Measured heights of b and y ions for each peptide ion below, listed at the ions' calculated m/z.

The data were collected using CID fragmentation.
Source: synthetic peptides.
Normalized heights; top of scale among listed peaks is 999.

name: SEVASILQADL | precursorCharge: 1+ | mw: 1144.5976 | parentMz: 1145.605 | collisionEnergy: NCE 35
m/z | Abund | ion
:-: | :-: | :-:
387.187 | 20 | b4
446.225 | 30 | y4
474.219 | 10 | b5
559.309 | 170 | y5
587.304 | 120 | b6
672.393 | 50 | y6
700.388 | 150 | b7
759.425 | 100 | y7
828.446 | 220 | b8
830.462 | 90 | y8
899.483 | 699 | b9
929.530 | 50 | y9
1014.510 | 999 | b10
//

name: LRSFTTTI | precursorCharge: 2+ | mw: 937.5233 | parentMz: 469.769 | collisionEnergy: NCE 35
m/z | Abund | ion
:-: | :-: | :-:
233.150 | 360 | y2
270.192 | 100 | b2
334.197 | 110 | y3
353.698 | 10 | b6²⁺
357.224 | 30 | b3
404.222 | 549 | b7²⁺
413.227 | 160 | y7²⁺
435.245 | 50 | y4
504.293 | 100 | b4
582.313 | 10 | y5
605.341 | 250 | b5
669.345 | 110 | y6
706.388 | 589 | b6
807.436 | 999 | b7
825.446 | 20 | y7
//

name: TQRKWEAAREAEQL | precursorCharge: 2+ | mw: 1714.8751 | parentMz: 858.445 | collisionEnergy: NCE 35
m/z | Abund | ion
:-: | :-: | :-:
386.215 | 175 | b3
514.310 | 140 | b4
564.307 | 18 | b9²⁺
601.794 | 18 | y10²⁺
628.828 | 35 | b10²⁺
665.841 | 140 | y11²⁺
700.389 | 105 | b5
728.868 | 18 | b12²⁺
743.892 | 315 | y12²⁺
745.384 | 158 | y6
792.898 | 53 | b13²⁺
807.921 | 158 | y13²⁺
816.421 | 280 | y7
829.432 | 894 | b6
887.458 | 999 | y8
900.469 | 123 | b7
971.506 | 140 | b8
1016.501 | 403 | y9
1202.580 | 648 | y10
1256.649 | 88 | b10
1330.675 | 596 | y11
//

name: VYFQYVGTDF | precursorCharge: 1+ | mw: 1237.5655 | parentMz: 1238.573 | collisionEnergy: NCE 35
m/z | Abund | ion
:-: | :-: | :-:
410.207 | 20 | b3
439.182 | 100 | y4
538.266 | 190 | b4
701.329 | 839 | b5
800.398 | 999 | b6
829.373 | 100 | y7
857.419 | 200 | b7
958.467 | 290 | b8
976.441 | 170 | y8
1073.494 | 659 | b9
//

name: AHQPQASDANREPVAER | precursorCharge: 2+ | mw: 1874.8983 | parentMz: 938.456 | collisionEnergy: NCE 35
m/z | Abund | ion
:-: | :-: | :-:
337.162 | 290 | b3
375.199 | 20 | y3
521.275 | 60 | y9²⁺
562.273 | 30 | b5
571.320 | 729 | y5
633.310 | 70 | b6
657.823 | 10 | y12²⁺
700.362 | 180 | y6
701.827 | 30 | b13²⁺
720.342 | 30 | b7
751.361 | 10 | b14²⁺
770.379 | 509 | y14²⁺
786.879 | 40 | b15²⁺
834.408 | 140 | y15²⁺
835.369 | 549 | b8
851.401 | 50 | b16²⁺
856.464 | 30 | y7
902.938 | 40 | y16²⁺
906.406 | 50 | b9
970.506 | 30 | y8
1020.449 | 30 | b10
1041.544 | 999 | y9
1156.571 | 30 | y10
1176.550 | 120 | b11
1243.603 | 30 | y11
1305.593 | 529 | b12
1314.640 | 20 | y12
1501.714 | 20 | b14
1539.751 | 30 | y14
1572.751 | 30 | b15
1701.794 | 270 | b16
//

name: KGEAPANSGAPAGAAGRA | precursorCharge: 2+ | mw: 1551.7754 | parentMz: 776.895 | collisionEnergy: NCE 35
m/z | Abund | ion
:-: | :-: | :-:
303.178 | 30 | y3
315.166 | 30 | b3
374.215 | 60 | y4
386.203 | 180 | b4
445.252 | 30 | y5
502.273 | 80 | y6
526.262 | 10 | b12²⁺
554.293 | 50 | b6
573.310 | 20 | y7
584.297 | 180 | y14²⁺
619.815 | 80 | y15²⁺
654.321 | 10 | b16²⁺
668.336 | 60 | b7
670.363 | 689 | y8
712.847 | 60 | y17²⁺
732.371 | 100 | b17²⁺
741.400 | 380 | y9
755.368 | 70 | b8
798.422 | 260 | y10
812.390 | 30 | b9
883.427 | 210 | b10
885.454 | 280 | y11
999.497 | 200 | y12
1051.517 | 40 | b12
1070.534 | 90 | y13
1108.538 | 10 | b13
1167.587 | 999 | y14
1179.575 | 40 | b14
1238.624 | 140 | y15
1250.612 | 30 | b15
1367.666 | 30 | y16
1424.688 | 90 | y17
//

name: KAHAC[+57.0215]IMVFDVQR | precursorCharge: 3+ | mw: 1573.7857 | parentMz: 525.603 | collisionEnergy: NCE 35
m/z | Abund | ion
:-: | :-: | :-:
175.119 | 40 | y1
284.637 | 20 | b5²⁺
303.178 | 80 | y2
332.674 | 160 | y5²⁺
337.198 | 20 | b3
341.179 | 140 | b6²⁺
382.208 | 130 | y6²⁺
402.246 | 190 | y3
406.699 | 579 | b7²⁺
408.235 | 30 | b4
447.729 | 80 | y7²⁺
456.233 | 949 | b8²⁺
504.271 | 90 | y8²⁺
517.273 | 569 | y4
529.767 | 10 | b9²⁺
568.266 | 50 | b5
584.286 | 30 | y9²⁺
587.281 | 210 | b10²⁺
619.805 | 20 | y10²⁺
636.815 | 100 | b11²⁺
664.341 | 999 | y5
681.350 | 130 | b6
688.334 | 20 | y11²⁺
700.844 | 60 | b12²⁺
723.853 | 110 | y12²⁺
763.410 | 440 | y6
812.391 | 180 | b7
894.450 | 90 | y7
911.459 | 130 | b8
//

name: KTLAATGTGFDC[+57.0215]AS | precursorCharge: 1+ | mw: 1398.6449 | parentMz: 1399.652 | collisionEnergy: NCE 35
m/z | Abund | ion
:-: | :-: | :-:
485.308 | 40 | b5
586.356 | 100 | b6
599.213 | 20 | y5
643.377 | 60 | b7
656.234 | 30 | y6
744.425 | 130 | b8
757.282 | 50 | y7
801.446 | 70 | b9
814.304 | 130 | y8
915.351 | 250 | y9
948.515 | 220 | b10
986.388 | 160 | y10
1057.426 | 80 | y11
1063.542 | 999 | b11
1170.510 | 70 | y12
1223.573 | 260 | b12
1271.557 | 80 | y13
1294.610 | 879 | b13
//

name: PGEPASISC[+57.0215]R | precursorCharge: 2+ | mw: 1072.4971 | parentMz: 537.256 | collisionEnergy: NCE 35
m/z | Abund | ion
:-: | :-: | :-:
155.081 | 30 | b2
175.119 | 20 | y1
284.124 | 320 | b3
335.150 | 20 | y2
381.177 | 20 | b4
395.697 | 130 | y7²⁺
422.182 | 170 | y3
452.214 | 40 | b5
488.729 | 20 | y9²⁺
622.298 | 140 | y5
652.330 | 20 | b7
693.335 | 70 | y6
790.388 | 999 | y7
899.393 | 20 | b9
919.430 | 50 | y8
976.452 | 90 | y9
//